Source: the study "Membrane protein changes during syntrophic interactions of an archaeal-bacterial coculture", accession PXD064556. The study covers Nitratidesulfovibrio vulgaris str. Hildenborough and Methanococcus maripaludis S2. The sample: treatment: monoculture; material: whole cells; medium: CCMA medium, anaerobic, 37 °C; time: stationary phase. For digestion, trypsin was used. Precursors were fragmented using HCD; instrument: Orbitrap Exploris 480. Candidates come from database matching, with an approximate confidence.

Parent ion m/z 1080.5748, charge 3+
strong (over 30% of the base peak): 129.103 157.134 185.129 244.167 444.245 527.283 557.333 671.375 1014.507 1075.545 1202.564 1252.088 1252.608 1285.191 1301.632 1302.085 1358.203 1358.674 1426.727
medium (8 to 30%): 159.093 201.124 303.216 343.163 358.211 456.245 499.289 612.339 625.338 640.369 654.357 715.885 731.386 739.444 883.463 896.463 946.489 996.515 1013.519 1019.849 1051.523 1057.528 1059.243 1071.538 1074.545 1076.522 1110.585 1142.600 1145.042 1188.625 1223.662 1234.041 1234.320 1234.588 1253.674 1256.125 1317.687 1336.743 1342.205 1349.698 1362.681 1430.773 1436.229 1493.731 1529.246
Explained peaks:
129.103,y(1)-18
201.124,b(2)
244.167,y(2)
343.163,int. DIN
358.211,y(3)
444.245,b(4)
456.245,int. DLNI
557.333,b(5)
612.339,b(11)^2
654.357,b(6)-17
671.375,b(6)
715.885,y(12)^2
883.463,b(8)
896.463,b(17)-18^2
946.489,y(8)
1057.528,y(9)-18
1059.243,prec-64^3
1075.545,y(9)
1110.585,b(10)
1188.625,y(10)
1223.662,b(11)
1253.674,y(11)-64
1285.191,y(23)^2
1317.687,y(11)
1336.743,b(12)
1342.205,y(24)^2
1430.773,y(12)
Peptide: SLKDINPDLNIISTEGVLEIEDM(+15.99)KVVNPK (99%)
Modified residues: oxidation on M23
Precursor mass error: +0.6 ppm
Explained intensity: 42%
Bonds covered: 15 of 28
Source protein: Conserved hypothetical archaeal protein (MMP1217, Q6LXX8)
Protein positions: 126-154
Taxon: Methanococcus maripaludis
Neutral mass: 3238.703 Da
Residues whose order the peaks leave open: S1-L2, K3-D4, P7-D8, L9-N10, S13-V17, D22-V26, P28-K29